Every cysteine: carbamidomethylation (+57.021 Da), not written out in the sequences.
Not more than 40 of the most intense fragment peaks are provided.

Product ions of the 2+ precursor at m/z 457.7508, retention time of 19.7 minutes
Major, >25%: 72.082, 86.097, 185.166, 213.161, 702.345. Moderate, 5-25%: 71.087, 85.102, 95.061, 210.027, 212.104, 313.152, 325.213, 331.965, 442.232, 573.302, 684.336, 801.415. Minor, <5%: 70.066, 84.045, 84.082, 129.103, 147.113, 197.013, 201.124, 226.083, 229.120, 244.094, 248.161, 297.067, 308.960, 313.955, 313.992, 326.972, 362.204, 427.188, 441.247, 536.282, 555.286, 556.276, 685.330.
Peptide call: LVENPNTK (prob. 99%)
Mods: none
Formula: C39H67N11O14
Error: +0.2 ppm
Explained intensity: 84%
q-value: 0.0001
Annotated peaks: 70.066 (immonium P); 72.082 (immonium V); 84.045 (immonium E-H2O); 84.082 (immonium K-NH3); 86.097 (immonium L/I); 129.103 (y1-H2O); 147.113 (y1); 185.166 (a2); 201.124 (int. VE-CO); 212.104 (int. NP); 213.161 (b2); 226.083 (int. EN-H2O); 229.120 (int. VE); 244.094 (int. EN); 248.161 (y2); 313.152 (int. PNT); 362.204 (y3); 441.247 (y4-H2O); 442.232 (y4-NH3); 555.286 (y5-H2O); 556.276 (y5-NH3); 573.302 (y5); 684.336 (y6-H2O); 702.345 (y6); 801.415 (y7)

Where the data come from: Enzyme used for proteolysis: trypsin. Run on Q Exactive.